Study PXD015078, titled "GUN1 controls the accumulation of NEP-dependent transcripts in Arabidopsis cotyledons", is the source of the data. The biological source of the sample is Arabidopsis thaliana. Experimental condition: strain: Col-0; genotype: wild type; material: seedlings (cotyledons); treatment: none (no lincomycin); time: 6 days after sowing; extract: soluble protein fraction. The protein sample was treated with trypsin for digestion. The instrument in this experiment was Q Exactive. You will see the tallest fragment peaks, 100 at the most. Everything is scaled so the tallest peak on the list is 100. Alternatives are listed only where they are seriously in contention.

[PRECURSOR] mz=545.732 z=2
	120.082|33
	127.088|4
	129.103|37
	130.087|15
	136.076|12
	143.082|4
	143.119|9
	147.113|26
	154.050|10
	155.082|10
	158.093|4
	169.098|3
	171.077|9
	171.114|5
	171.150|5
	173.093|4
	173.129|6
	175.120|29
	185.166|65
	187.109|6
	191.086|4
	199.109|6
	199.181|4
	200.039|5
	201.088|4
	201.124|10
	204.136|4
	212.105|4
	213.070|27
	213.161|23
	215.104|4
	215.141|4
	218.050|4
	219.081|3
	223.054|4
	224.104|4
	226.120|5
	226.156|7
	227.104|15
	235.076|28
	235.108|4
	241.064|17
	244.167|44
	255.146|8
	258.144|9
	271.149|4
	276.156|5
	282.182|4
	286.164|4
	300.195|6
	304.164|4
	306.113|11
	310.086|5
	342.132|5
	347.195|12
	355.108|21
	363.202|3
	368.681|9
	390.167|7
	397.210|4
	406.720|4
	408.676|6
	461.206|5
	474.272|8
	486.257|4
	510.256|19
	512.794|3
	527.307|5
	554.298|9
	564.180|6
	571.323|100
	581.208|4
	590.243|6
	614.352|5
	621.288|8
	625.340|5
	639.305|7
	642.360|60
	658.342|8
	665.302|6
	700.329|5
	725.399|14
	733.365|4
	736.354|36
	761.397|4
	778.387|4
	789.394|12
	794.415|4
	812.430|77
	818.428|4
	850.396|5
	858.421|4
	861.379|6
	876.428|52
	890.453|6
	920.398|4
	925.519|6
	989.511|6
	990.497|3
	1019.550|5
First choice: C[+39.9949]PNPEYAEK
Confidence in the match: more likely than not, 75%
Alternatives: none
Observed mass: 1089.449 Da
Identified fragments:
129.103	y1-H2O
130.087	y1-NH3
136.076	imm. Y
147.113	y1
213.070	a2
223.054	b2-H2O
241.064	b2
258.144	y2-H2O
276.156	y2
347.195	y3
355.108	b3
368.681	y6^2
390.167	int PEY
461.206	int PEYA
510.256	y4
564.180	b5-NH3
581.208	b5
590.243	int PEYAE
621.288	y5-H2O
639.305	y5
736.354	y6
850.396	y7